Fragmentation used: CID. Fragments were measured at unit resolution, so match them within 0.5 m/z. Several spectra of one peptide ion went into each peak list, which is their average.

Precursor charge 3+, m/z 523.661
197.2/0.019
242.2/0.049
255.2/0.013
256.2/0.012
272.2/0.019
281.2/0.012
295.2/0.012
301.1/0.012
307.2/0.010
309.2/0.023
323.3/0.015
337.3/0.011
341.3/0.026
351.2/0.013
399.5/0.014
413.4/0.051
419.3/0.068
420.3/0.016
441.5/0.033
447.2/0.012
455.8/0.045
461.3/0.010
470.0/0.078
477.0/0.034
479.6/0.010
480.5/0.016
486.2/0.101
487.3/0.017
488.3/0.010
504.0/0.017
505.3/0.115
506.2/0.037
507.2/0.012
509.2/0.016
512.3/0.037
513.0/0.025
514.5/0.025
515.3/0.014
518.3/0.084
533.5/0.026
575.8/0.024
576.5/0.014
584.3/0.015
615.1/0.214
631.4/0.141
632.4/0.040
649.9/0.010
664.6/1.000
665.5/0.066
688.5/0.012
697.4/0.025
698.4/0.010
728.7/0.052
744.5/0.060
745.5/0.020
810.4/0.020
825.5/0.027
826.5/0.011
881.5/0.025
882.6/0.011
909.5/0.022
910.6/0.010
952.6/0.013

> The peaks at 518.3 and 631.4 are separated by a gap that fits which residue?
The residue matching the gap of 113.1 is leucine or isoleucine (L/I), residue mass 113.1.

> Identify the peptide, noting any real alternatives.
IKVYLAHLIVFPR
Assignment confidence: near certain, 99%

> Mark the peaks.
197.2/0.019 ?
242.2/0.049 b2
255.2/0.013 ?
256.2/0.012 ?
272.2/0.019 ?
281.2/0.012 ?
295.2/0.012 ?
301.1/0.012 ?
307.2/0.010 ?
309.2/0.023 b5(2+)
323.3/0.015 ?
337.3/0.011 ?
341.3/0.026 b3
351.2/0.013 ?
399.5/0.014 ?
413.4/0.051 b7(2+)
419.3/0.068 y3
420.3/0.016 y3+i
441.5/0.033 y7(2+)
447.2/0.012 ?
455.8/0.045 ?
461.3/0.010 ?
470.0/0.078 b8(2+)
477.0/0.034 y8(2+)
479.6/0.010 ?
480.5/0.016 ?
486.2/0.101 y12(3+) or b4-H2O
487.3/0.017 ?
488.3/0.010 ?
504.0/0.017 ?
505.3/0.115 ?
506.2/0.037 ?
507.2/0.012 ?
509.2/0.016 ?
512.3/0.037 ?
513.0/0.025 ?
514.5/0.025 ?
515.3/0.014 ?
518.3/0.084 y4
533.5/0.026 y9(2+)
575.8/0.024 b10(2+)
576.5/0.014 ?
584.3/0.015 ?
615.1/0.214 y10(2+)
631.4/0.141 y5
632.4/0.040 y5+i
649.9/0.010 ?
664.6/1.000 y11(2+)
665.5/0.066 ?
688.5/0.012 ?
697.4/0.025 ?
698.4/0.010 ?
728.7/0.052 y12(2+)
744.5/0.060 y6
745.5/0.020 y6+i
810.4/0.020 ?
825.5/0.027 b7
826.5/0.011 b7+i
881.5/0.025 y7
882.6/0.011 y7+i
909.5/0.022 ?
910.6/0.010 ?
952.6/0.013 ?

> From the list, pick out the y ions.
y3, y4, y5, y6, y7, y8, y9, y10, y11 and y12.

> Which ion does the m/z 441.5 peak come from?
Ion: y7(2+). m/z: 441.5. Corresponds to the last 7 residues (HLIVFPR), charge 2+.

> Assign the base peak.
The annotation at m/z 664.6 is y11(2+), which stands for the last 11 residues (VYLAHLIVFPR), charge 2+.